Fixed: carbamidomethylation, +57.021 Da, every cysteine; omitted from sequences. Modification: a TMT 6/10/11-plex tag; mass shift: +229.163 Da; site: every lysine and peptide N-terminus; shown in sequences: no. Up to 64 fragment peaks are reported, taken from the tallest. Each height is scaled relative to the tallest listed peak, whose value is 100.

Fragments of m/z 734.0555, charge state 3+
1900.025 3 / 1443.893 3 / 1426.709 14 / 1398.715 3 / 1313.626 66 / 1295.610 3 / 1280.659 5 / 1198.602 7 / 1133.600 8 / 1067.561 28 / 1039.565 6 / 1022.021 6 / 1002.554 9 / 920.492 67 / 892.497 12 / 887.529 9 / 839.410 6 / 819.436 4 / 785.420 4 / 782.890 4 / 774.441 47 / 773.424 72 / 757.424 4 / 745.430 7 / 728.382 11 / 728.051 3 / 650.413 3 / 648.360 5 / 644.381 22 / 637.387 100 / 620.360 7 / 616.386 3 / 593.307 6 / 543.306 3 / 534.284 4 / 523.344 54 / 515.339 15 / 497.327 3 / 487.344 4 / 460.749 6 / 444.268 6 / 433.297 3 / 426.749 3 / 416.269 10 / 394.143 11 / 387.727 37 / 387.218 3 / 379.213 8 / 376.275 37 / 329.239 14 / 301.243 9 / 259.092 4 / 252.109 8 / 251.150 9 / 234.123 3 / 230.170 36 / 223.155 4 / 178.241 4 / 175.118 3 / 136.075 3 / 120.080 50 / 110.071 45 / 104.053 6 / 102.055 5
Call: VSVEEFFMDLHNFK (prob. 99%)
PTMs: only the fixed ones
Precursor mass error: +0.3 ppm
Explained intensity: 92%
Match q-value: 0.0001
Source protein: Diaphanous related formin 1 (DIAPH1, A0ABI8AE15)
Location: 1147-1160
Taxon: Felis catus
Neutral mass: 2199.145 Da
Matched peaks: 376.275 y(1) +K, 523.344 y(2) +F, 637.387 y(3) +N, 774.441 y(4) +H, 387.727 y(4)^2, 887.529 y(5) +L, 444.268 y(5)^2, 1002.554 y(6) +D, 1133.600 y(7) +M, 1280.659 y(8) +F, 329.239 b(1) +V, 416.269 b(2) +S, 515.339 b(3) +V, 644.381 b(4) +E, 773.424 b(5) +E, 920.492 b(6) +F, 1067.561 b(7) +F, 1198.602 b(8) +M, 1313.626 b(9) +D, 1426.709 b(10) +L, 839.410 b(12)^2 +HN, 620.360 y(3)-17, 757.424 y(4)-17, 379.213 y(4)-17^2, 497.327 b(3)-18, 1295.610 b(9)-18, 301.243 a(1), 487.344 a(3), 616.386 a(4), 745.430 a(5), 892.497 a(6), 1039.565 a(7), 1398.715 a(10), 728.051 precursor-18^3, 728.382 precursor-17^3, 223.155 int. LH-28, 251.150 int. LH, 252.109 int. HN, 259.092 int. EE, 394.143 int. FMD, 102.055 imm E, 104.053 imm M, 110.071 imm H, 120.080 imm F, 230.170 whole tag

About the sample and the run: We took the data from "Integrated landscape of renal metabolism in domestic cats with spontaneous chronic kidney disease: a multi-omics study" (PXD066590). Derived from Felis catus. Sample conditions: material: kidney medulla. The peptides result from digestion with trypsin. Instrument for these spectra: Orbitrap Fusion Lumos.